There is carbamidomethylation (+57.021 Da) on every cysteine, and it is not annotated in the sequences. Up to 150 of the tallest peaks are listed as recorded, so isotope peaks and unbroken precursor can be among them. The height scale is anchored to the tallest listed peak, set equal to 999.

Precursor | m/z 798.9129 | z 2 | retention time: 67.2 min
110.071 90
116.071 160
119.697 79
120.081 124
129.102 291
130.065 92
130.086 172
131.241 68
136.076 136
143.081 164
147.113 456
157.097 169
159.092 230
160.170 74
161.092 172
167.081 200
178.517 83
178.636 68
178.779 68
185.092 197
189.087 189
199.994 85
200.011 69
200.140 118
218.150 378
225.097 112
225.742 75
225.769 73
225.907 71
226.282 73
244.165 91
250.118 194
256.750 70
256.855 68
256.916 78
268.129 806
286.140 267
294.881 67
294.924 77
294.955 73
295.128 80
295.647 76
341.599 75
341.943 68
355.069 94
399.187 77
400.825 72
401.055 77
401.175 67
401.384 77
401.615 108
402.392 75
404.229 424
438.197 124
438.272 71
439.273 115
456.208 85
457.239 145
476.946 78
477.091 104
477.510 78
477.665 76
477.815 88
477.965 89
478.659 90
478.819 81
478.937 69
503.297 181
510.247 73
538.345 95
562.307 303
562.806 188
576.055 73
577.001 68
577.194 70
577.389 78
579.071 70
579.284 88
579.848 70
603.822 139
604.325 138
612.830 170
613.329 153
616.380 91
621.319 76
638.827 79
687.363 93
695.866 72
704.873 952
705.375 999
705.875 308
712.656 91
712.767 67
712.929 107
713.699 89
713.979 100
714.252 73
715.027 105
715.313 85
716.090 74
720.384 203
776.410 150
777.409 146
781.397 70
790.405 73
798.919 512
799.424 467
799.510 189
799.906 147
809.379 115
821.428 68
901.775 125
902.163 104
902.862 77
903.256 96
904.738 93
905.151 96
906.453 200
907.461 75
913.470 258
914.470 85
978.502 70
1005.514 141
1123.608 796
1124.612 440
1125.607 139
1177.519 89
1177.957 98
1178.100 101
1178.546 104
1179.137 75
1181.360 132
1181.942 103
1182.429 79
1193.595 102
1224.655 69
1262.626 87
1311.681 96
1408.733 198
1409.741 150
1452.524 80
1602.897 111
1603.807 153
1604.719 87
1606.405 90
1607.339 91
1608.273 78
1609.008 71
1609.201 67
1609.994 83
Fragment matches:
705.375  y12²⁺ iso1
704.873  y12²⁺
268.129  b3-H2O
1123.608  y9
147.113  y1
1124.612  y9 iso1
404.229  y3
218.150  y2
705.875  y12²⁺ iso2
562.307  y9²⁺
129.102  y1-H2O
286.140  b3
913.470  y7
159.092  W immonium
720.384  PIHCIV internal
167.081  PS-H2O internal
1408.733  y12
185.092  PS internal
189.087  b2
562.806  y9²⁺ iso1
503.297  y4
161.092  a2
130.086  y1-NH3
612.830  y10²⁺
157.097  PS-CO internal
613.329  y10²⁺ iso1
776.410  y6
1409.741  y12 iso1
777.409  y6 iso1
457.239  y7²⁺
603.822  y10-H2O²⁺
1125.607  y9 iso2
604.325  y10-H2O²⁺ iso1
200.140  y2-H2O
1193.595  b11
1311.681  y11
616.380  y5
110.071  H immonium
914.470  y7 iso1
456.208  b5-H2O
621.319  PIHCI internal
510.247  HCIV internal
790.405  precursor-NH3²⁺
695.866  y12-H2O²⁺
1224.655  y10
Top hit: STPSTPIHCIVWAK
Match probability: 99%
Monoisotopic mass: 1595.8130 Da
Share of listed intensity explained: 52%
Cleavages seen: 11 of 13
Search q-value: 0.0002
Observed mass: 1595.811 Da
Residues whose order the peaks leave open: S1-T2, P6-I7

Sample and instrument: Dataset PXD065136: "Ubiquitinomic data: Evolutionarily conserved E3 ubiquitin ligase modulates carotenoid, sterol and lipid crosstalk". The biological material was derived from Phaffia rhodozyma. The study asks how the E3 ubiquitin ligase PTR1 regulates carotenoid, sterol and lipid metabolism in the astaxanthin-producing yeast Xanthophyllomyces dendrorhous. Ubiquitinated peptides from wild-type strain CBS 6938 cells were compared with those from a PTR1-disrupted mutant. Sample details: strain: CBS 6938; genotype: wild type; material: cells; time: 12 h culture; extract: K-ε-GG ubiquitin remnant peptide enrichment. Digestion of the proteins employed trypsin. Tandem mass spectra were obtained on Q Exactive HF-X by means of HCD fragmentation.